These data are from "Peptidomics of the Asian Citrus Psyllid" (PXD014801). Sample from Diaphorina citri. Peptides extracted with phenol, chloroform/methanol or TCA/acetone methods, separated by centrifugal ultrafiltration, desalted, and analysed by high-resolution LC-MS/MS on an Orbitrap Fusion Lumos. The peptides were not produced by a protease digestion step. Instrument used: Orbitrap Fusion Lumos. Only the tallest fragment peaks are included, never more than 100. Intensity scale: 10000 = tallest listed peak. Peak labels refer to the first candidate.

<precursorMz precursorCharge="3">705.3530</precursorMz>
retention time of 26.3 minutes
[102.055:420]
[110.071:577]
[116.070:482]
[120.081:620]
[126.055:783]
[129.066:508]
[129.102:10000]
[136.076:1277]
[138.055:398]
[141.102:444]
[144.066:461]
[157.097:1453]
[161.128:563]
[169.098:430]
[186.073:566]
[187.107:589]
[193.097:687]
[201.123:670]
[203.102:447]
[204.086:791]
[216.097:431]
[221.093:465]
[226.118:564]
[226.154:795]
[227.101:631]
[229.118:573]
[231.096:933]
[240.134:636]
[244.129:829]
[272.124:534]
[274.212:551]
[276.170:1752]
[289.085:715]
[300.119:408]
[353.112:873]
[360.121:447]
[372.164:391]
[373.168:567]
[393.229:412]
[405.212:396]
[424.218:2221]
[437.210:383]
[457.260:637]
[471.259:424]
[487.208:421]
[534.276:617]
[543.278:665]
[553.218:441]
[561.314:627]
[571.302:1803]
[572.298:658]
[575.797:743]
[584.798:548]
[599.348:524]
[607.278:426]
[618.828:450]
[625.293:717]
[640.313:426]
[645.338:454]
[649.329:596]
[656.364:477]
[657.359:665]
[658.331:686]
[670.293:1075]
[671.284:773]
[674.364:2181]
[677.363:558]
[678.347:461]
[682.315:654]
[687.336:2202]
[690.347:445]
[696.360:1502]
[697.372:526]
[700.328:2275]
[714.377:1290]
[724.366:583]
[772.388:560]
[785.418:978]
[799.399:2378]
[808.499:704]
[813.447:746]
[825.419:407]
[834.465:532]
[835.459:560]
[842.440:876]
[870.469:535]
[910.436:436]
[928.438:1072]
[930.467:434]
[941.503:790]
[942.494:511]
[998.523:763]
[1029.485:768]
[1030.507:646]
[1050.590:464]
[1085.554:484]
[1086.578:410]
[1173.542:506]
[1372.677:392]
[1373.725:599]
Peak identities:
* 424.218 = y4
* 700.328 = y6
* 799.399 = y7
* 928.438 = y8
* 1029.485 = y9
* 1173.542 = y11
* 157.097 = b2
* 272.124 = b3
* 599.348 = b6
* 714.377 = b7
* 813.447 = b8
* 870.469 = b9
* 941.503 = b10
* 471.259 = b10++
* 998.523 = b11
* 1085.554 = b12
* 543.278 = b12++
* 658.331 = b14++
* 772.388 = b16++
* 221.093 = y2-H2O
* 682.315 = y6-H2O
* 910.436 = y8-H2O
* 696.360 = b7-H2O
* 534.276 = b12-H2O++
* 584.798 = b13-H2O++
* 649.329 = b14-H2O++
* 129.102 = a2
* 244.129 = a3
* 129.066 = GA internal
* 201.123 = EV-CO internal
* 203.102 = TE-CO internal
* 216.097 = AGS internal
* 229.118 = EV internal
* 231.096 = TE internal
* 276.170 = FK internal
* 405.212 = EFK internal
* 102.055 = imm E
* 120.081 = imm F
* 136.076 = imm Y
Leading candidate: GVDKKADVGAGSTEVEFKGYG
Est. probability: 99%
Chemical formula: C92H144N24O33
Explained intensity: 52%
Bonds covered: 14 of 20
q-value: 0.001
Measured neutral mass: 2113.037 Da